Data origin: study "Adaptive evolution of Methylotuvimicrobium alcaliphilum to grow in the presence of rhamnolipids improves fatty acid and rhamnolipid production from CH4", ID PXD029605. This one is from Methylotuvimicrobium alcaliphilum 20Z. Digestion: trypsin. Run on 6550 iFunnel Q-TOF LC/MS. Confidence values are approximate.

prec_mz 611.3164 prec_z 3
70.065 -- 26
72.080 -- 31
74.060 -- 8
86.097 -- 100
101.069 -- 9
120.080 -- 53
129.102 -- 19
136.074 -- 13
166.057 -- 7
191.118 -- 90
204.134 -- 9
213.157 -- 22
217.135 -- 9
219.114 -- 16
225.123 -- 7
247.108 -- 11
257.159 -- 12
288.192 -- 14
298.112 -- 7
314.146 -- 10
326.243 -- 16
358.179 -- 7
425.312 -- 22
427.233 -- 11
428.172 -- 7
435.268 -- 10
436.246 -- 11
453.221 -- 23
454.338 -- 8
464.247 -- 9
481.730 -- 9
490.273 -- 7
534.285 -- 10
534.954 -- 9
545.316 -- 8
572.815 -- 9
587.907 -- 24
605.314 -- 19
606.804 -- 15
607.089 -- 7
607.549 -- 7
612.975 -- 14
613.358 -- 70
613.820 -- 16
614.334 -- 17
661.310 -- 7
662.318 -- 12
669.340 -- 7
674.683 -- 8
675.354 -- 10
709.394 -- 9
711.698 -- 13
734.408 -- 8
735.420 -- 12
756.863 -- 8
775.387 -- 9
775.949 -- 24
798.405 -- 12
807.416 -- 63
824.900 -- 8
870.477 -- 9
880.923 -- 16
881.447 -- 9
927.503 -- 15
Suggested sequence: AFGLRPIDGPFGDINDK
P(correct): 90%
PTMs: none
Theoretical neutral mass: 1830.9264 Da
Mass error: +0.5 ppm
Source protein: Malyl-CoA lyase (mclA1, G4T3S6)
Position in protein: 209-225
Species: Methylotuvimicrobium alcaliphilum
Observed mass: 1830.927 Da
Fragment matches: 70.065 is immonium P, 74.060 is y1^2, 86.097 is immonium L/I, 120.080 is immonium F, 129.102 is y1-H2O, 191.118 is a2, 219.114 is b2, 427.233 is b8-NH3^2, 453.221 is y8^2, 464.247 is b9^2, 481.730 is y9^2, 545.316 is b5, 605.314 is prec-H2O^3, 661.310 is y6, 798.405 is y15-H2O^2, 807.416 is y15^2, 870.477 is b8, 927.503 is b9